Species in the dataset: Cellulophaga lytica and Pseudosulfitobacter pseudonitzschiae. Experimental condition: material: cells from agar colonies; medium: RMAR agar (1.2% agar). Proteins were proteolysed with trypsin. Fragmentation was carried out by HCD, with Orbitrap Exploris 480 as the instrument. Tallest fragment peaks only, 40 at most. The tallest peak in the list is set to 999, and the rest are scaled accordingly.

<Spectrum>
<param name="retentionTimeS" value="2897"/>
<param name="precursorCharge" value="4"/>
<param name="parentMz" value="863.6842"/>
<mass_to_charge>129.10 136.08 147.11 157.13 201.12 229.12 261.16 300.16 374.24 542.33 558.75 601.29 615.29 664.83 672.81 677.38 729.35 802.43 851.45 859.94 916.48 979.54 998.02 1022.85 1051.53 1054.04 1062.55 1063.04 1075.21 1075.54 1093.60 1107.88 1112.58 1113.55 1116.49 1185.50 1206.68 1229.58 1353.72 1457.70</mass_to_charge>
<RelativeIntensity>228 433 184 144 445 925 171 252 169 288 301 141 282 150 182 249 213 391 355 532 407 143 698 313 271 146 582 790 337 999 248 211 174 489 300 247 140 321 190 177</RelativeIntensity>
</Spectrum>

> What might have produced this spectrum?
IDASNQDRTDLVEYIDSYFLNKYQSVQVK (very high, 99%)

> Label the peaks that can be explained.
129.10 y1-H2O
136.08 immonium Y
147.11 y1
201.12 a2
229.12 b2
300.16 b3
374.24 y3
542.33 y5-H2O
558.75 b10++
615.29 b11++
664.83 b12++
677.38 y11++
729.35 b13++
802.43 y13++
851.45 y7
859.94 y14++
916.48 y15++
998.02 y16++
1051.53 y26+++
1054.04 y17-NH3++
1062.55 y17++
1075.21 y27+++
1075.54 y27+++ 13C
1093.60 y9
1113.55 y28+++
1116.49 b10
1206.68 y10
1229.58 b11
1457.70 b13